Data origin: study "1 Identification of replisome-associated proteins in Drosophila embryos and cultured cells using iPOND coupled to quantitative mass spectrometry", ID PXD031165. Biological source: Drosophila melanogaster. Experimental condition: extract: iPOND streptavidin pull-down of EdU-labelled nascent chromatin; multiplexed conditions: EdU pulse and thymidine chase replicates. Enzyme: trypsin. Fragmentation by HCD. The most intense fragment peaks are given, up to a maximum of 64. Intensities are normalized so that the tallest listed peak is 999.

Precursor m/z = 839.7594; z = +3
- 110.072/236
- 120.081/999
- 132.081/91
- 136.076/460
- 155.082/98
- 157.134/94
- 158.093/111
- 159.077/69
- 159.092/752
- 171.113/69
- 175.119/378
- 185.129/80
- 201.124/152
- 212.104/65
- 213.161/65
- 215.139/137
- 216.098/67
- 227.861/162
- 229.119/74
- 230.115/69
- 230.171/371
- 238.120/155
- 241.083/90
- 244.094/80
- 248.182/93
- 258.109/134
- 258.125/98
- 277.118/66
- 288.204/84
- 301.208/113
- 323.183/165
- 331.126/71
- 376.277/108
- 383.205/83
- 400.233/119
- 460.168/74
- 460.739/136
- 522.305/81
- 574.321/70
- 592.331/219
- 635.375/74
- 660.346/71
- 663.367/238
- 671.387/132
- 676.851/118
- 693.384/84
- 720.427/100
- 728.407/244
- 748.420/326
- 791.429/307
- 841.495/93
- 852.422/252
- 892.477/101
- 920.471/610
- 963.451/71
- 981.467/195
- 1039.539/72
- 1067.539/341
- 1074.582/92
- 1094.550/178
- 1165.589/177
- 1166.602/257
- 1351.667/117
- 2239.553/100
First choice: (+229.16)-AFGSAQEFVWALESNEYAIR - 0.99
Mods: a TMT 6/10/11-plex tag on the N-terminus; Elemental formula: C113[13C]4H170N27[15N]O34; Calculated mass: 2516.2539 Da; Bonds covered: 14 of 19; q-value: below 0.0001; Observed mass: 2516.256 Da
Fragment annotation:
120.08: immonium F
136.08: immonium Y
157.13: int. AL-CO
158.09: y(1)-NH3
159.08: int. SA
159.09: immonium W
175.12: y(1)
185.13: int. AL
216.10: int. GSA
230.12: int. QE-CO
230.17: intact tag
244.09: int. NE
258.11: int. QE
258.13: int. WA
277.12: int. EF
288.20: y(2)
301.21: b(1)
331.13: int. ESN
460.17: int. ESNE
522.31: y(4)
574.32: b(4)-H2O
592.33: b(4)
635.38: a(5)
663.37: b(5)
791.43: b(6)
852.42: y(7)
892.48: a(7)
920.47: b(7)
963.45: y(8)-H2O
981.47: y(8)
1039.54: a(8)
1067.54: b(8)
1094.55: y(9)
1165.59: y(10)
1166.60: b(9)
1351.67: y(11)